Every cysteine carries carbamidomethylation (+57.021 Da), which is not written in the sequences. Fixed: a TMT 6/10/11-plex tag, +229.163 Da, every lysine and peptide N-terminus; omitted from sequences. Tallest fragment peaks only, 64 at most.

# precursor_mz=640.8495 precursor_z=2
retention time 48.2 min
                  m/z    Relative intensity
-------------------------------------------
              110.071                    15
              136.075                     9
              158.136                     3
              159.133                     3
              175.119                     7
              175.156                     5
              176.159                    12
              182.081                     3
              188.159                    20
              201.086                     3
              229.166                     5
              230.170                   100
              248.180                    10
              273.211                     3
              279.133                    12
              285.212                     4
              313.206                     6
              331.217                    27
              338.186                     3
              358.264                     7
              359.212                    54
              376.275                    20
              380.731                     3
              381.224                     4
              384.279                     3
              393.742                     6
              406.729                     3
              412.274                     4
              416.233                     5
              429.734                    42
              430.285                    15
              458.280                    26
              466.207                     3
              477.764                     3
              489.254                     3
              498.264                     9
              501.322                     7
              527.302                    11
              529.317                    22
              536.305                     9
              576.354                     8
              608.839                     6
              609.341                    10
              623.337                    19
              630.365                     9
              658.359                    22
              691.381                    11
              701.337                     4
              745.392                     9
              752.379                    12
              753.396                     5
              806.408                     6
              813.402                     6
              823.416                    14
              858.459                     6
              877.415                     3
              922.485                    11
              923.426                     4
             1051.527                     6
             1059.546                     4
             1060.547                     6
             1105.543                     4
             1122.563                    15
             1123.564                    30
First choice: EVAESCK
Probability correct: 0.99
PTMs: only the fixed ones
Molecular formula: C48[13C]8H95N11[15N]2O18S
Intensity explained: 52%
Backbone bonds with an ion: 6 of 6
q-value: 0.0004
Neutral mass: 1279.684 Da
Order not shown by the fragments: none
Peak identities: 376.28 y(1), 536.31 y(2), 623.34 y(3), 752.38 y(4), 823.42 y(5), 922.49 y(6), 359.21 b(1), 458.28 b(2), 529.32 b(3), 658.36 b(4), 745.39 b(5), 358.26 y(1)-H2O, 331.22 a(1), 430.29 a(2), 501.32 a(3), 630.37 a(4), 230.17 whole tag

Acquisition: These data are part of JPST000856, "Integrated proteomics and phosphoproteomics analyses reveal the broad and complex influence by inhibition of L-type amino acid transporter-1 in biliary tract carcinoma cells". This sample is of Homo sapiens origin. Conditions of this sample: strain: KKU-213; material: biliary tract cancer cells; extract: whole proteome. The proteins underwent trypsin digestion. These spectra were measured on Q Exactive.